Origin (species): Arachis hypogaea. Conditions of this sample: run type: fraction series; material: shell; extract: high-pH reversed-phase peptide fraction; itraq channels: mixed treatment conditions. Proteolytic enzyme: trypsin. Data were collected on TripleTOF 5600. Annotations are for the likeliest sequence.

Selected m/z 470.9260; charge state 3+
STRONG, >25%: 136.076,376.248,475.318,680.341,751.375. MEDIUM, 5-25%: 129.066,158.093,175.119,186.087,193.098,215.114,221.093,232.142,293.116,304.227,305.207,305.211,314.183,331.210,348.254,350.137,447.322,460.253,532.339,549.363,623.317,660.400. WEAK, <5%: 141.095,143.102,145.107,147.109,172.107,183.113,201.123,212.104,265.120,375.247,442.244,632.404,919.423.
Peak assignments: int. AG 129.066, immonium Y 136.076, y(1)-NH3 158.093, y(1) 175.119, int. GQ 186.087, int. GY-CO 193.098, y(2)-NH3 215.114, int. GY 221.093, y(2) 232.142, int. YE-CO 265.120, int. YE 293.116, intact tag 305.211, y(3)-NH3 314.183, y(3) 331.210, a(1) 348.254, int. GYE 350.137, b(1) 376.248, y(4)-H2O 442.244, a(2) 447.322, y(4) 460.253, b(2) 475.318, b(3) 532.339, y(5) 623.317, a(4) 632.404, b(4) 660.400, y(6) 680.341, y(7) 751.375, y(9)-NH3 919.423
Putative IDs: {"[+304.2054]-AVGQAGYEVGR": "99%"}
Modifications: an iTRAQ 8-plex tag on the N-terminus | Formula: C54[13C]7H99N18[15N]O19 | Precursor mass error: -0.6 ppm | Cleavages seen: 10 of 10 | Protein: Uncharacterized protein (DS421_19g665770, A0A6B9VBK0) | Location: 132-142